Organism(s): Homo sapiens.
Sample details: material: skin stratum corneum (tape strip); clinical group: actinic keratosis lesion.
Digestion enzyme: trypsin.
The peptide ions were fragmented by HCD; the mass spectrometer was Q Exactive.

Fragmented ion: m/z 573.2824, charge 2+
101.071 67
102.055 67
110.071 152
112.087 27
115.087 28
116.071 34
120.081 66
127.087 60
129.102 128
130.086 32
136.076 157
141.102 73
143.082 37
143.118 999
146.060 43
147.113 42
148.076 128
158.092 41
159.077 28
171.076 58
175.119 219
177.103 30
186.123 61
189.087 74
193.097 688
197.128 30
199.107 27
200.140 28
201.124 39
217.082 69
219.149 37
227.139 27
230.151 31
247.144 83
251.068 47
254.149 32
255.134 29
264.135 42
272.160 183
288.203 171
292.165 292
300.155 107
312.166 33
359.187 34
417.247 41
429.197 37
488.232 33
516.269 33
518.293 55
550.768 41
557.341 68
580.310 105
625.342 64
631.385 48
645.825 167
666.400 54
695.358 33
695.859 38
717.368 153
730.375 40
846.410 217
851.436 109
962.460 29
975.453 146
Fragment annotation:
- y_1, 175.119
- y_2, 288.203
- y_3, 417.247
- y_4, 580.310
- y_5, 717.368
- y_5++, 359.187
- y_6, 846.410
- y_7, 975.453
- y_7++, 488.232
- b_2, 300.155
- b_3, 429.197
- y_1-NH3, 158.092
- a_1, 143.118
- a_2, 272.160
- E immonium, 102.055
- H immonium, 110.071
- R-NH3 immonium, 112.087
- Y immonium, 136.076
Top candidate: (cam)-LEEHYELR
Confidence: 0.90
Modifications: carbamidomethylation on the N-terminus
Error: -0.9 ppm
Explained intensity: 47%
Bonds covered: 7 of 7
Protein's organism: Homo sapiens
Observed mass: 1144.550 Da
Stretches of unproven order: none